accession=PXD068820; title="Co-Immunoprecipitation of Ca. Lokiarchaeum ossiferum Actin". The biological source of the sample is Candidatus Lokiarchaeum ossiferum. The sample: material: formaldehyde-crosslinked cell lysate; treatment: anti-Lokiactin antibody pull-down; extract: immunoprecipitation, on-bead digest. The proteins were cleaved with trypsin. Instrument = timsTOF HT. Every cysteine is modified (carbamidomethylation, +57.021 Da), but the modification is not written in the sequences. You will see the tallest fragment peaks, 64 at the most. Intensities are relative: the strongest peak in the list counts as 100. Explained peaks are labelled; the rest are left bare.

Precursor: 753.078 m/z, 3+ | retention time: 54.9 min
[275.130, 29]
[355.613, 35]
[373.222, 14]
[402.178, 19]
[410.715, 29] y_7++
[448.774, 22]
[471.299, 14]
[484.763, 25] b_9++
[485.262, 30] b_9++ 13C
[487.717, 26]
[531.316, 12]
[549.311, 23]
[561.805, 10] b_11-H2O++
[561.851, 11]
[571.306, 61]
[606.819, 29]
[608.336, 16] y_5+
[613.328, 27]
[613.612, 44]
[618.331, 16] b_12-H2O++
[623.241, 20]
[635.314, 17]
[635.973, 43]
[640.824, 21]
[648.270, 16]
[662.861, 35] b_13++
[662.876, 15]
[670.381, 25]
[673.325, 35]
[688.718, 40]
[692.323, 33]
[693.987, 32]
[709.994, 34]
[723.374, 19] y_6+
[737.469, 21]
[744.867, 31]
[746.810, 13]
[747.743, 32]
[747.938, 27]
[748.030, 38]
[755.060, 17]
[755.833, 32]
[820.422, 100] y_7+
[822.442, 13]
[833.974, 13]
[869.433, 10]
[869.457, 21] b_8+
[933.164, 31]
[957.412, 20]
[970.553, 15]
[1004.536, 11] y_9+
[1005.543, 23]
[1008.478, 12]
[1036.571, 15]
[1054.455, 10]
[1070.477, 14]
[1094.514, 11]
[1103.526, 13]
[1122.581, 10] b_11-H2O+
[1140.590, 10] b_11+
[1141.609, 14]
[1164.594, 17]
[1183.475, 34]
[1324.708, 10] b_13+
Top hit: LGRDEIQGVATIALPDLNAYK
Estimated probability: 0.90
Could also be: none close
Modified residues: none | Intensity explained: 23% | From protein: FHA domain-containing protein (NEF87_002798, A0ABY6HSM5) | Residues: 172-192